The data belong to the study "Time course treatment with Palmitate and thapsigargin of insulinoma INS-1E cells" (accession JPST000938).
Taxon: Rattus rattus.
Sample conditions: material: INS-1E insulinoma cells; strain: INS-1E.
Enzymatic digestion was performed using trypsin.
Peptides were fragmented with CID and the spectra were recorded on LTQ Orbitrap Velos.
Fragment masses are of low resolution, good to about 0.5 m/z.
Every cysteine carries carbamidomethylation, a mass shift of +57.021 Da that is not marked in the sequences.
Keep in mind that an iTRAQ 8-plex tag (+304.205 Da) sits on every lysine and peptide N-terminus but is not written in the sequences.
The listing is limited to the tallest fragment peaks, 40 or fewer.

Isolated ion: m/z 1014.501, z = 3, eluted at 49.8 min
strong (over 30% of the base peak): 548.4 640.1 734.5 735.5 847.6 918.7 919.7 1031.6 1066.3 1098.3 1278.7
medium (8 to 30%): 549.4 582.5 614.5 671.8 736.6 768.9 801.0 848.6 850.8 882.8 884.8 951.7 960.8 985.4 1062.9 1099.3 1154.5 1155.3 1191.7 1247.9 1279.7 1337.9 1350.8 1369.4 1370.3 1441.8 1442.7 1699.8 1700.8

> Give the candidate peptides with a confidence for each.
{"VKEM(ox)DDEEYSCIALGEPLYR": "very high, 99%"}

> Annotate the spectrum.
  918.7 y8
  734.5 y6
  548.4 y4
  847.6 y7
  1098.3 b13^2
  919.7 y8 isotope
  1278.7 y11
  735.5 y6 isotope
  640.1 y11^2
  1031.6 y9
  1279.7 y11 isotope
  1247.9 b16^2
  882.8 b9^2
  848.6 y7 isotope
  850.8 y14^2
  1062.9 b12^2
  801.0 b8^2
  1191.7 y10
  549.4 y4 isotope
  671.8 b6^2
  1441.8 y12
  1700.8 y14 isotope
  1699.8 y14
  614.5 b5^2
  1154.5 b14^2
  1442.7 y12 isotope

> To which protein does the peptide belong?
PRKCA-binding protein (Pick1, Q9EP80, Rattus norvegicus), residues 267 to 286.